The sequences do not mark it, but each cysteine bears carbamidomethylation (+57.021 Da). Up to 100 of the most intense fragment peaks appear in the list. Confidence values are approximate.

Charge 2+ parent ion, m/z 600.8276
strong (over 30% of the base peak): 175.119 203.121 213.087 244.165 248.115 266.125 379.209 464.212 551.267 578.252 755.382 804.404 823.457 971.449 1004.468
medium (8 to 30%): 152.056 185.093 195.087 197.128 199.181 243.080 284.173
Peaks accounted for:
195.087  b2
248.115  b3-H2O
266.125  b3
284.173  y2
379.209  b4
Peptide call: HGALPIEAQHK (confidence 0.90)
Modifications: none
Chemical formula: C53H85N17O15
Calculated mass: 1199.6411 Da
Matched intensity: 28%
Protein: 3-methylmercaptopropionyl-CoA ligase (dmdB, Q5LRT0)
Precursor neutral mass: 1199.641 Da

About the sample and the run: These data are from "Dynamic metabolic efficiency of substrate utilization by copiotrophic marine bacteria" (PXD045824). Organisms in this study: Alteromonas macleodii and Ruegeria pomeroyi DSS-3. Conditions of this sample: strain: DSS-3; material: cells; medium: acetate. Proteins were digested with trypsin. Mass spectrometer: Orbitrap Fusion.